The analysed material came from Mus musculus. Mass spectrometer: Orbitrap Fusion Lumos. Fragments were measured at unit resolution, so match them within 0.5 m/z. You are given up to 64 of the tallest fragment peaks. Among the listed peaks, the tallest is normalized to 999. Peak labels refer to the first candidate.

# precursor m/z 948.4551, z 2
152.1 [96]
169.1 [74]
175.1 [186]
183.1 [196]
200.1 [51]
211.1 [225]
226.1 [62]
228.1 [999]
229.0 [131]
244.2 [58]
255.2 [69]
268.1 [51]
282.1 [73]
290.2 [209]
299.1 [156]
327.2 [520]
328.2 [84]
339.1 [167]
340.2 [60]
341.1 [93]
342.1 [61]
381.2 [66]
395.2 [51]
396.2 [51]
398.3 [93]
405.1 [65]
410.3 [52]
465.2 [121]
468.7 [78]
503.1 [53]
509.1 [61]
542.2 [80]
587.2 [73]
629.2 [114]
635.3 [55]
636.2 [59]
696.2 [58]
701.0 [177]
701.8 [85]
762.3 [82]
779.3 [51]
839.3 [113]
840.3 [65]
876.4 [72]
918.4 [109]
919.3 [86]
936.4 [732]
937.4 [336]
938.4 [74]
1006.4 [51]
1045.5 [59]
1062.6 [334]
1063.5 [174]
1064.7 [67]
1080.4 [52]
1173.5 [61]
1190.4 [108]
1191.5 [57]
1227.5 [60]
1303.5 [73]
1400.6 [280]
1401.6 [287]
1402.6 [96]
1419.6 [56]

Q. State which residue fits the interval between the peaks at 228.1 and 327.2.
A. Observed difference: 99.1. Matching residue: valine (V). Residue mass: 99.1.

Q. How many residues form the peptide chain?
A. A total of 17 residues.

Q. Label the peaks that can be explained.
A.
mz,ion
175.1,y1 +R
290.2,y2 +D
405.1,y3 +D
542.2,y4 +H
629.2,y5 +S
839.3,y7 +PL
936.4,y8 +P
468.7,y8²⁺
1401.6,y12
701.8,y12²⁺
228.1,b2 +VQ
327.2,b3 +V
398.3,b4 +A
918.4,y8-H2O
503.1,y9-H3PO4²⁺
1062.6,y10-H3PO4
1190.4,y11-H3PO4
1303.5,y12-H3PO4
1400.6,y13-H3PO4
701.0,y13-H3PO4²⁺
211.1,b2-NH3
381.2,b4-NH3
200.1,a2
299.1,a3
840.3,y7 M+1
937.4,y8 M+1
1063.5,y10-H3PO4 M+1
1191.5,y11-H3PO4 M+1
1402.6,y12 M+1

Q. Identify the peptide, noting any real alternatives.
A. {"VQVAPLQGS(+79.97)PPLSHDDR": "99%"}